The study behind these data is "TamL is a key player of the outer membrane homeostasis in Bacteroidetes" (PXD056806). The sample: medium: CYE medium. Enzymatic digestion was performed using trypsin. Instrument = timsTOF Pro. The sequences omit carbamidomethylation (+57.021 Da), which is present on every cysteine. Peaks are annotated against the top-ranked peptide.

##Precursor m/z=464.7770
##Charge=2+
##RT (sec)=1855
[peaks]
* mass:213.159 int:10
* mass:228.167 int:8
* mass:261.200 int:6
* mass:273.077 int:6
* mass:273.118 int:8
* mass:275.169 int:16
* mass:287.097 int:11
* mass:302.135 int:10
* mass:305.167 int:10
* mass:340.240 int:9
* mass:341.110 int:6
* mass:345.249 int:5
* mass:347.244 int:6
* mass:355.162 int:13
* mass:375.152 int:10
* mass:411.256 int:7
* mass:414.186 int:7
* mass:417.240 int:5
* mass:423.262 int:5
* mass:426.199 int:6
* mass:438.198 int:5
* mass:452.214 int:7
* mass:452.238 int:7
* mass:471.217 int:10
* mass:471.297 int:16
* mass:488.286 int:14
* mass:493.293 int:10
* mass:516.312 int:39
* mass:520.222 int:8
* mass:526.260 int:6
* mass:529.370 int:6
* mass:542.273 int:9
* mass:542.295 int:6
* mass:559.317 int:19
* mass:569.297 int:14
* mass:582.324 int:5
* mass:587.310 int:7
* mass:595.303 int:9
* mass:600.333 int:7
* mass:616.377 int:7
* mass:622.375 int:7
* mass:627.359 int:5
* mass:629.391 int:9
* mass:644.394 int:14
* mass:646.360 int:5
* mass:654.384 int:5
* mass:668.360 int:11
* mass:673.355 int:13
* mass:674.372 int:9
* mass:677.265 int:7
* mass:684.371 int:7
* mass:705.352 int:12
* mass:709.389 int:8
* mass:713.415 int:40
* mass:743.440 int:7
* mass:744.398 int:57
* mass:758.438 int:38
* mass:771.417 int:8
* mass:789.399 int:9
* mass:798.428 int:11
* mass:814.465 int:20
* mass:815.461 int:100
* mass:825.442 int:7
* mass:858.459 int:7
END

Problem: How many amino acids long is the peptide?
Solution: 9 amino acid residues.

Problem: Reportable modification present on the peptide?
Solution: No, nothing to report.

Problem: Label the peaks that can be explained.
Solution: 815.461 (y_8), 758.438 (y_7), 644.394 (y_6), 798.428 (y_8-17), 287.097 (internal-GND), 471.217 (b_5), 529.370 (y_5), 345.249 (y_3)

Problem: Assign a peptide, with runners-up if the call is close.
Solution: LGNDAIVVK, probability 0.99